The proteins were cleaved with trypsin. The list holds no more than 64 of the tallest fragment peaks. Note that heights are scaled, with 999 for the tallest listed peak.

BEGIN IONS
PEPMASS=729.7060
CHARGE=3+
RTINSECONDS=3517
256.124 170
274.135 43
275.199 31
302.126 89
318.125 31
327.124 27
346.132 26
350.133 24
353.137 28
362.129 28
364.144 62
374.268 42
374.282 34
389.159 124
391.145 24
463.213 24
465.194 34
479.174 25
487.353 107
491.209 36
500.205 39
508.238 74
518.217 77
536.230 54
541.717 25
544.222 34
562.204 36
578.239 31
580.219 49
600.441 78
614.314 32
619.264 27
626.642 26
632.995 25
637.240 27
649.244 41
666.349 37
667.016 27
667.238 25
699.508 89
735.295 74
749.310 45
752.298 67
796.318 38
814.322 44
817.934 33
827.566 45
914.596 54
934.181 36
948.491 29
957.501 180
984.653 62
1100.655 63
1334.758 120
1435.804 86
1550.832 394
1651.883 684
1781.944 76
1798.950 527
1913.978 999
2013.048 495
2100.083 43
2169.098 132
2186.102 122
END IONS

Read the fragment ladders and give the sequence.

The neutral mass calculated from the precursor m/z 729.7060 and charge 3+ is 2186.096 Da.

From the C-terminus, the y series, with water plus one proton (19.018) as its origin:
y 374.282: +355.264 = an unread stretch
y 487.353: +113.071 = L/I
y 600.441: +113.088 = L/I
y 699.508: +99.067 = V
y 827.566: +128.058 = Q
y 914.596: +87.030 = S
y 1100.655: +186.059 = a gap (could be A + D, or E + G, in either order)
y 1334.758: +234.103 = a gap (could be A + Y, or F + S, or H + P, in either order)
y 1435.804: +101.046 = T
y 1550.832: +115.028 = D
y 1651.883: +101.051 = T
y 1798.950: +147.067 = F
y 1913.978: +115.028 = D
y 2013.048: +99.070 = V
y 2100.083: +87.035 = S
MH+ - last y ion: 87.02 = S

Starting from a proton (1.007), the b series reads from the N-terminus:
b 274.135: +273.128 = a gap (could be C(+57.02) + L/I, or S + W, in either order)
b 389.159: +115.024 = D
b 536.230: +147.071 = F
b 752.298: +216.068 = a gap (could be D + T, or E + S, in either order)

Reading, N- to C-terminus: SSVDFTDT(234.103 Da)(186.059 Da)SQVLL(355.264 Da) (unresolved stretches are given as masses). I and L are not distinguished.

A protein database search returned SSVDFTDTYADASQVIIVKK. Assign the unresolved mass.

234.103: YA, 234.100 by calculation
186.059: DA, 186.064 by calculation
355.264: VKK, 355.258 by calculation
Whole peptide: calculated 2186.111 Da, measured 2186.096.

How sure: 99%
Ion assignments: 374.282 is y3, 487.353 is y4, 600.441 is y5, 699.508 is y6, 827.566 is y7, 914.596 is y8, 1100.655 is y10, 1334.758 is y12, 1435.804 is y13, 1550.832 is y14, 1651.883 is y15, 1798.950 is y16, 1913.978 is y17, 957.501 is y17(2+), 2013.048 is y18, 2100.083 is y19, 274.135 is b3, 389.159 is b4, 536.230 is b5, 752.298 is b7, 817.934 is y15-NH3(2+), 1781.944 is y16-NH3, 948.491 is y17-H2O(2+), 256.124 is b3-H2O, 518.217 is b5-H2O, 619.264 is b6-H2O, 508.238 is a5, 318.125 is int(TDT), 350.133 is int(YAD), 463.213 is int(VDFT), 465.194 is int(FTDT), 479.174 is int(DFTD)